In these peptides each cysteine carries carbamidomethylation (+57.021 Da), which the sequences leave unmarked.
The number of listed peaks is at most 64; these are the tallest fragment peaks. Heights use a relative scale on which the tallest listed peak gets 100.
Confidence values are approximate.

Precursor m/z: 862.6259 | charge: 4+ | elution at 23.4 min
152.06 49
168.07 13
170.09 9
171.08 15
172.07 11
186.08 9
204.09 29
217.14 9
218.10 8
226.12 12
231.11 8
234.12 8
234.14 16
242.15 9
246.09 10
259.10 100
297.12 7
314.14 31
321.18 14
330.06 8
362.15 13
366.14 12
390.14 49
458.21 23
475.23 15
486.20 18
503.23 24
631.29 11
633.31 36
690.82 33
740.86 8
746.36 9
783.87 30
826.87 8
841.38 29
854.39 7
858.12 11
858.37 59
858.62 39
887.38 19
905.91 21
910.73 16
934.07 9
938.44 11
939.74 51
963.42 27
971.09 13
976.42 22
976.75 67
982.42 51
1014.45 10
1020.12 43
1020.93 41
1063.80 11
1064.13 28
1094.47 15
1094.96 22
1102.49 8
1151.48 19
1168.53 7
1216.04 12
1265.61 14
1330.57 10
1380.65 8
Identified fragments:
mz,ion
234.14,y2+
321.18,y3+
841.38,y9+
938.44,y10+
1265.61,y13+
633.31,y13++
690.82,y14++
783.87,y16++
905.91,y18++
963.42,y19++
1020.93,y20++
1094.47,y21++
1151.48,y22++
910.73,y26+++
939.74,y27+++
982.42,y28+++
1020.12,y29+++
1063.80,y30+++
259.10,b3+
390.14,b4+
503.23,b5+
631.29,b6+
486.20,b5-NH3+
231.11,a3+
362.15,a4+
475.23,a5+
858.12,parent-H2O++++
858.37,parent-NH3++++
172.07,internal-GN
218.10,internal-NM-CO
242.15,internal-IQ
246.09,internal-NM
858.62,parent-NH3++++ isotope
1064.13,y30+++ isotope
ID: SGNMIQSANDKNFDDEDSVDGNRPSSASSTSSK [99%]
Molecular formula: C135H215N43O61S | Calculated monoisotopic mass: 3446.4764 Da | Mass error: -0.6 ppm | Share of listed intensity explained: 65%

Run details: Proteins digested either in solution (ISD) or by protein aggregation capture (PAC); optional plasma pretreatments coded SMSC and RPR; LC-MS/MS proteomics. The proteins underwent trypsin digestion. Acquired with HCD fragmentation.